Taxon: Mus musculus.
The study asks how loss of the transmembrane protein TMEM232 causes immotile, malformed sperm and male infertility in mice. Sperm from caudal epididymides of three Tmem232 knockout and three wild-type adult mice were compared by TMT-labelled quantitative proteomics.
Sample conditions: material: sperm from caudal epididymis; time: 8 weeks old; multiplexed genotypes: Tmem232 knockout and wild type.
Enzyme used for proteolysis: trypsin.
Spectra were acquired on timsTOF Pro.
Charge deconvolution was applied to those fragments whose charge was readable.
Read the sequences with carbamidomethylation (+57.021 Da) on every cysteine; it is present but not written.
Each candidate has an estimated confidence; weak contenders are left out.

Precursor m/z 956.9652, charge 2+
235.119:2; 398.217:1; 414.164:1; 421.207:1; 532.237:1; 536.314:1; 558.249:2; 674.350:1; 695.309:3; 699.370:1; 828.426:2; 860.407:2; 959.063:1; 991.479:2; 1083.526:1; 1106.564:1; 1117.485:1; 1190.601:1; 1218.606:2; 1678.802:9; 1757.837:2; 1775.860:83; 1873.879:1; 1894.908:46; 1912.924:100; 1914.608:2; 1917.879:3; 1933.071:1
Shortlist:
1. HPPTFDNLYEYFITR [99%]
Modifications: none; Calculated monoisotopic mass: 1911.9155 Da; Intensity explained: 39%; Bonds covered: 7 of 14; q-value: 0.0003; Protein: Dynein axonemal heavy chain 8 (Dnah8, Q91XQ0); Protein positions: 3168-3182; Precursor neutral mass: 1911.916 Da; Residues whose order the peaks leave open: P3-D6, N7-L8, F12-R15
Peak annotations: 235.12 = b2 | 536.31 = y4 | 558.25 = internal PPTFD | 695.31 = b6 | 699.37 = y5 | 828.43 = y6 | 991.48 = y7 | 1218.61 = y9 | 1678.80 = y13 | 1757.84 = y14-H2O | 1775.86 = y14